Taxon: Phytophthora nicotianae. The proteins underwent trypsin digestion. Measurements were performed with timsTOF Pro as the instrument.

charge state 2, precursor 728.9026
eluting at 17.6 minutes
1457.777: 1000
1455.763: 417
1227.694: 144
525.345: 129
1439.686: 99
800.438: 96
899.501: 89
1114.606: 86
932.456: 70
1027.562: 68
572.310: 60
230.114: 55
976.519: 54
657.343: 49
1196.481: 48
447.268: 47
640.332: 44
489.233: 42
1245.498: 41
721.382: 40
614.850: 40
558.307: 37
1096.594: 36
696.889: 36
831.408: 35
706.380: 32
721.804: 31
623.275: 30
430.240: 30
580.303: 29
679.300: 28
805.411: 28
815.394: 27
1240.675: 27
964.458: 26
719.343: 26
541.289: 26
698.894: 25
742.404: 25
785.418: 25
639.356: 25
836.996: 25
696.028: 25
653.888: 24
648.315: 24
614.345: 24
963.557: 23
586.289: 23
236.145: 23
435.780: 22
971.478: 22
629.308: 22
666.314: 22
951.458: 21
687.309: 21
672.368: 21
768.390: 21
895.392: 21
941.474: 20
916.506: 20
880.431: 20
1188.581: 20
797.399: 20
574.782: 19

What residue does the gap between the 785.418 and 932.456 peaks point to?
The gap amounts to 147.038; the matching residue is methionine (M) with oxidation at residue mass 147.035.

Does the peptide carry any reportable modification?
Yes, it is modified: oxidation on M8.

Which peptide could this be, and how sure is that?
TQISQVQM(ox)PPAIK - 99%

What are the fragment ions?
1227.694: y11+
525.345: y5+
800.438: y7+
899.501: y8+
1114.606: y10+
932.456: b8+
1027.562: y9+
230.114: b2+
640.332: b6-NH3+
1096.594: y10-H2O+
785.418: b7+
639.356: b6-H2O+
614.345: y11++
672.368: y6+
768.390: b7-NH3+

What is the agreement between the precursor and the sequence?
The calculated value is m/z 728.8951, and the resulting error is +10.4 ppm.

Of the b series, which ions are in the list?
b2, b7 and b8.

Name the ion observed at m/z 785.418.
That's b7+ at m/z 785.418, in other words the first 7 residues (TQISQVQ), charge 1+.

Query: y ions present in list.
y5, y6, y7, y8, y9, y10 and y11.